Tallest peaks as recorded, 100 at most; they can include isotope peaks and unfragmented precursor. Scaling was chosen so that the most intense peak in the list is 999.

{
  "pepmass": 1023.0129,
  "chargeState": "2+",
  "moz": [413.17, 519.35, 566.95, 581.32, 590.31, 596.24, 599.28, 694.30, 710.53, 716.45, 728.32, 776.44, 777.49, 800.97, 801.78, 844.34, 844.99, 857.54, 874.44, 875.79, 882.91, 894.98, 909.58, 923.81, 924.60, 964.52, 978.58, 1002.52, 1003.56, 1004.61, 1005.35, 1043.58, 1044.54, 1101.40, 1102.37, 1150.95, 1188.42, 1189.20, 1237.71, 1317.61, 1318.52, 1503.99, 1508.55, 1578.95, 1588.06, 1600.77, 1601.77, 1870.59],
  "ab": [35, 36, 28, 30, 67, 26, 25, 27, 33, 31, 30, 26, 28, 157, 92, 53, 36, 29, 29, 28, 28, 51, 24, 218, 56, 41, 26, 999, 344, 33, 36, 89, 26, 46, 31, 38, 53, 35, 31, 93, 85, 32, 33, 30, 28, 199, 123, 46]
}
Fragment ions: 1002.52 y8, 1003.56 y8 M+1, 1600.77 y14, 800.97 y14 2+, 1601.77 y14 M+1, 1317.61 y11, 1043.58 b10, 1318.52 y11 M+1, 590.31 y5, 844.34 y15 2+, 1101.40 y9, 519.35 y4, 710.53 b7-H2O, 1102.37 y9 M+1, 728.32 b7, 857.54 b8, 776.44 y6, 1044.54 b10 M+1
Top candidate: IMLSPSVESVPEWAAC(cam)IR
Chance of being right: 0.99
Mods: carbamidomethylation on C16 | Monoisotopic mass: 2044.0122 Da | Precursor mass error: -0.5 ppm | Explained intensity: 66% | Bonds covered: 9 of 17 | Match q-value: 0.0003 | Precursor neutral mass: 2044.011 Da | Residues whose order the peaks leave open: I1-L3, P5-V7, P11-E12, A15-R18

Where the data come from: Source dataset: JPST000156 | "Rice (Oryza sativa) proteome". Taxon: Oryza sativa. The sample: material: undifferentiated cultured cells; extract: tryptic digest. The sample was digested using trypsin. These spectra were measured on LTQ Orbitrap. The fragment scans are low resolution (about ±0.5 m/z).